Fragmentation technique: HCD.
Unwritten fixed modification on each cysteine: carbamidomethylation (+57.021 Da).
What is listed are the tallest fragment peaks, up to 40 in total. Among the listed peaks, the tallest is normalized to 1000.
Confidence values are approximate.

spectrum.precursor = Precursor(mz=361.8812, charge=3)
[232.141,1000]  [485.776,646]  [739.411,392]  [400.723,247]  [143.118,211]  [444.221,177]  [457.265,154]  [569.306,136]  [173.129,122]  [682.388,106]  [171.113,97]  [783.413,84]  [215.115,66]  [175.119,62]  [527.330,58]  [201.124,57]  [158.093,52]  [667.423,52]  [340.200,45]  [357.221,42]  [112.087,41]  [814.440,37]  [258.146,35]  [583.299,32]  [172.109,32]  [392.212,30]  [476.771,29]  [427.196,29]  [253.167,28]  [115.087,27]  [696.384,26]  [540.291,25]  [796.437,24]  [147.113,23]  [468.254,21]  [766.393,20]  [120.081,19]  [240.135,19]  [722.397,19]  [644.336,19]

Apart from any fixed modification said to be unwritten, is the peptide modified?
No, none to report.

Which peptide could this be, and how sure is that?
LGISLRPDGR
Estimated confidence: near certain

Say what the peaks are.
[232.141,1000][y2]  [485.776,646][y9^2+]  [739.411,392][n/a]  [400.723,247][y7^2+]  [143.118,211][a2]  [444.221,177][y4]  [457.265,154][y8^2+]  [569.306,136][n/a]  [173.129,122][IS-28 internal]  [682.388,106][n/a]  [171.113,97][b2]  [783.413,84][y7-17]  [215.115,66][y2-17]  [175.119,62][y1]  [527.330,58][n/a]  [201.124,57][IS internal]  [158.093,52][y1-17]  [667.423,52][n/a]  [340.200,45][n/a]  [357.221,42][n/a]  [112.087,41][Imm-R-17]  [814.440,37][n/a]  [258.146,35][GIS internal]  [583.299,32][y5-17]  [172.109,32][n/a]  [392.212,30][y7-17^2+]  [476.771,29][y9-18^2+]  [427.196,29][y4-17]  [253.167,28][n/a]  [115.087,27][n/a]  [696.384,26][y6-17]  [540.291,25][n/a]  [796.437,24][n/a]  [147.113,23][n/a]  [468.254,21][n/a]  [766.393,20][n/a]  [120.081,19][n/a]  [240.135,19][GIS-18 internal]  [722.397,19][n/a]  [644.336,19][n/a]

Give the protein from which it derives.
Phenazine biosynthesis-like domain-containing protein (PBLD, P30039), residues 262 to 271.